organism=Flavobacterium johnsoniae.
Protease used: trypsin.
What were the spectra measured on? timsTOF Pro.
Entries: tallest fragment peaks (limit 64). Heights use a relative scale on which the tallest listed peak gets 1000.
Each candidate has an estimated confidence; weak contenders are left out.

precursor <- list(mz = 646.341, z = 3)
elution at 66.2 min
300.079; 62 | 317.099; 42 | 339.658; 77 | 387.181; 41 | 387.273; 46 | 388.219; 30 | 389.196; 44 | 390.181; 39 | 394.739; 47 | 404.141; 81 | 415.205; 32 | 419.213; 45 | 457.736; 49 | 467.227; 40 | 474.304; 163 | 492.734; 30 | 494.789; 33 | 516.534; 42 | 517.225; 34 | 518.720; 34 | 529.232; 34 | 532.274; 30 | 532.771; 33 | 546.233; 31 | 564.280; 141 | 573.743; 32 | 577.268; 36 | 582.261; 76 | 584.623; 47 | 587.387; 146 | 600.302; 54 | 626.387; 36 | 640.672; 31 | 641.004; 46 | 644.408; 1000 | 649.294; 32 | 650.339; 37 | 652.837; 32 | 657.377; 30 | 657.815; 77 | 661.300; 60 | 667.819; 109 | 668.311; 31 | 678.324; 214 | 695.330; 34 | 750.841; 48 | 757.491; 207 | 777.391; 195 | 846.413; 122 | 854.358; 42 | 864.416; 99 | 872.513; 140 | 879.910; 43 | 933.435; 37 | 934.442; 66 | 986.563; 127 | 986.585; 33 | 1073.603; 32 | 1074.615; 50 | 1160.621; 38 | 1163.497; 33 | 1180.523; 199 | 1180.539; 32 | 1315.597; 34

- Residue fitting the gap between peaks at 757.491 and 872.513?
  The step is 115.022; aspartate (D) has residue mass 115.027 and matches it.

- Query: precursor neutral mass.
  A neutral mass of 1936.001 Da follows from (m/z − 1.00728) × 3.

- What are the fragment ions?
  387.273: y3+ +VLR, 474.304: y4+ +S, 587.387: y5+ +I, 644.408: y6+ +G, 757.491: y7+ +L, 872.513: y8+ +D, 986.563: y9+ +N, 1073.603: y10+ +S, 1160.621: y11+ +S, 564.280: b6+, 678.324: b7+ +N, 339.658: b7++, 777.391: b8+ +V, 389.196: b8++, 864.416: b9+ +S, 1180.523: b12+ +SND, 626.387: y6-H2O+, 661.300: b7-NH3+, 846.413: b9-H2O+, 933.435: b10-H2O+, 934.442: b10-NH3+, 467.227: b10-H2O++, 1163.497: b12-NH3+, 582.261: b12-NH3++, 640.672: p-NH3+++, 404.141: internal SSND, 641.004: p-NH3+++ isotope

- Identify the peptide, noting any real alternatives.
  KGGSSFNVSSNDLGISVLR (confident)

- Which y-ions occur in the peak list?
  y3, y4, y5, y6, y7, y8, y9, y10 and y11.

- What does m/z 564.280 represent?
  The peak at m/z 564.280 is b6+: the first 6 residues (KGGSSF), charge 1+.

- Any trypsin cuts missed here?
  After K1; 1 in total.

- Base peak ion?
  The peak at m/z 644.408 is assigned to y6+, which represents the last 6 residues (GISVLR), charge 1+.